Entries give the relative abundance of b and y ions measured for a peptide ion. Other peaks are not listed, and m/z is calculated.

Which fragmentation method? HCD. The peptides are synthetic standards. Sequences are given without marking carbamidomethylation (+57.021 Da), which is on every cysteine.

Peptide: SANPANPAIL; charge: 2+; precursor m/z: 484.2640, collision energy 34
132.102 : 1.00 <y1>
159.076 : 0.22 <b2>
245.186 : 0.64 <y2>
273.119 : 0.11 <b3>
413.276 : 0.51 <y4>
441.209 : 0.29 <b5>
555.252 : 0.77 <b6>
723.342 : 0.24 <b8>

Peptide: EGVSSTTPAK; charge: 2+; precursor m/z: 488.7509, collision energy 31
147.113 : 0.13 <y1>
187.071 : 0.33 <b2>
218.150 : 0.08 <y2>
286.140 : 0.06 <b3>
315.203 : 1.00 <y3>
346.185 : 0.01 <y7²⁺>
373.172 : 0.01 <b4>
416.250 : 0.20 <y4>
517.298 : 0.25 <y5>
604.330 : 0.45 <y6>
691.362 : 0.89 <y7>
790.430 : 0.07 <y8>
847.452 : 0.05 <y9>

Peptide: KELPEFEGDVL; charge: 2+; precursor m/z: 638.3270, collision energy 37
132.102 : 0.63 <y1>
231.170 : 0.25 <y2>
258.145 : 0.16 <b2>
299.166 : 0.01 <b5²⁺>
371.229 : 0.71 <b3>
437.221 : 0.01 <b7²⁺>
468.282 : 0.05 <b4>
532.261 : 0.01 <y5>
597.324 : 0.46 <b5>
744.393 : 0.40 <b6>
873.435 : 0.17 <b7>
905.425 : 0.03 <y8>
930.457 : 0.08 <b8>
1018.509 : 0.01 <y9>
1045.484 : 1.00 <b9>
1144.552 : 0.06 <b10>